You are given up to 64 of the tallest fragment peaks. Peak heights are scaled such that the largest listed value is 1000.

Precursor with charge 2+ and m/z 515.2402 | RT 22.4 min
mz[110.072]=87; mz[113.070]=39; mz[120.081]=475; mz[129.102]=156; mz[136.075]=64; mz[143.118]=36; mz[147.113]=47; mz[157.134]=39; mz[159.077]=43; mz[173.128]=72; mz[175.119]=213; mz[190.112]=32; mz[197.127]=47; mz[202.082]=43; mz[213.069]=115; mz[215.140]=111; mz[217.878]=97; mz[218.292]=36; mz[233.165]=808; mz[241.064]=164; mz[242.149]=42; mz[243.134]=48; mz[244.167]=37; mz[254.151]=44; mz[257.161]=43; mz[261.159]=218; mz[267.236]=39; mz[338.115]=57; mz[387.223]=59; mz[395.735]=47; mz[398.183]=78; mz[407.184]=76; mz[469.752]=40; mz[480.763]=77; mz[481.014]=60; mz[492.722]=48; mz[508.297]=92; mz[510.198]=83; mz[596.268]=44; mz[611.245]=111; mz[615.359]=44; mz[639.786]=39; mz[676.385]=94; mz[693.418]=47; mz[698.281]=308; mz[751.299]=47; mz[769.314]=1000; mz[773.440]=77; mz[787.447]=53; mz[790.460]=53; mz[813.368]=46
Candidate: FIASTGM(+31.99)DR
Estimated confidence: 0.85
Alternatives: anything else [0.15]
Mods: dioxidation on M7 | Elemental formula: C42H68N12O16S | Monoisotopic mass: 1028.4597 Da | Explained intensity: 56% | Protein: Pre-mRNA-processing factor 19 (PRPF19, Q9UMS4) | Location: 489-497 | Protein's organism: Homo sapiens | Order taken from the database: F1-I2, G6-D8
Peak assignments: 120.081 immonium F, 159.077 internal AS, 175.119 y1, 233.165 a2, 261.159 b2, 510.198 y4, 611.245 y5, 698.281 y6, 751.299 y7-H2O, 769.314 y7

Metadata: Taxonomy: Homo sapiens. Proteins were digested with trypsin. Instrument: Q Exactive, HCD.